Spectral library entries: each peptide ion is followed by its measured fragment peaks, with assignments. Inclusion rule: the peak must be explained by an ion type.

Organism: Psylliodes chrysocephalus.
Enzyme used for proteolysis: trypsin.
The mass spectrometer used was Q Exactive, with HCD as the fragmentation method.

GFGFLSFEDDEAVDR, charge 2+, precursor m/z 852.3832
120.081 : 100 "imm. F", 175.119 : 20 "y1", 177.102 : 25 "a2",
205.097 : 23 "b2", 262.118 : 37 "b3", 381.192 : 32 "a4",
409.188 : 14 "b4", 589.294 : 14 "y5", 704.318 : 13 "y6",
819.345 : 18 "y7", 948.389 : 30 "y8", 1095.458 : 38 "y9",
1182.490 : 94 "y10", 1295.574 : 40 "y11"
P(correct): 0.99

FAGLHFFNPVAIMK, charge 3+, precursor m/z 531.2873
110.072 : 12 "imm. H", 120.081 : 100 "imm. F", 129.102 : 7 "y1-H2O",
130.087 : 5 "y1-NH3", 147.113 : 11 "y1", 169.134 : 7 "internal PV-CO",
185.129 : 3 "internal AI", 191.118 : 25 "a2", 197.129 : 4 "internal PV",
219.113 : 9 "b2", 260.143 : 3 "y2-H2O", 268.165 : 5 "internal PVA",
278.153 : 19 "y2", 285.135 : 4 "internal HF", 308.172 : 11 "internal GLH",
329.701 : 9 "y6 2+", 379.208 : 5 "internal AGLH", 381.250 : 4 "internal PVAI",
391.237 : 5 "y3", 455.241 : 3 "internal GLHF", 462.275 : 18 "y4",
498.280 : 5 "a5", 526.278 : 9 "b5", 561.346 : 3 "y5",
602.319 : 7 "y10 2+", 658.398 : 13 "y6", 673.349 : 5 "b6",
687.377 : 4 "y12 2+", 722.891 : 8 "y13 2+", 772.437 : 4 "y7",
919.504 : 5 "y8", 934.457 : 9 "b8", 1066.577 : 6 "y9"
P(correct): 0.99

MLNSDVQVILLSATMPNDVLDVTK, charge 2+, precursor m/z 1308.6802
228.134 : 8 "internal LN", 248.161 : 12 "y2", 317.108 : 7 "internal NSD",
359.174 : 8 "b3", 416.176 : 8 "internal NSDV", 430.191 : 8 "internal LNSD",
462.256 : 15 "y4", 561.234 : 20 "b5", 575.340 : 20 "y5",
654.310 : 20 "internal PNDVLD", 660.302 : 21 "b6", 771.330 : 11 "b7-NH3",
788.361 : 23 "b7", 870.402 : 24 "b8-NH3", 887.429 : 44 "b8",
983.493 : 21 "b9-NH3", 1096.580 : 11 "b10-NH3", 1113.598 : 29 "b10",
1131.570 : 36 "y10", 1226.685 : 13 "b11", 1232.620 : 47 "y11",
1303.656 : 43 "y12", 1372.674 : 9 "y13-H2O", 1390.687 : 100 "y13",
1503.771 : 51 "y14", 1729.943 : 41 "y16", 1829.018 : 14 "y17",
1957.082 : 11 "y18"
P(correct): 0.99

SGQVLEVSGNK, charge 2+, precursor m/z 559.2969
84.045 : 16 "imm. E-H2O", 86.097 : 16 "imm. L/I", 101.071 : 77 "imm. Q",
117.066 : 8 "a2", 129.102 : 31 "y1-H2O", 145.061 : 35 "b2",
147.112 : 11 "y1", 186.087 : 18 "internal GQ", 243.133 : 9 "internal LE",
245.124 : 9 "a3", 261.157 : 11 "y2", 273.119 : 100 "b3",
318.177 : 16 "y3", 344.192 : 12 "a4", 372.188 : 26 "b4",
405.208 : 41 "y4", 478.263 : 20 "y9-H2O 2+", 504.278 : 29 "y5",
615.304 : 9 "y6-H2O", 633.320 : 44 "y6", 746.404 : 98 "y7",
845.470 : 47 "y8"
P(correct): 0.99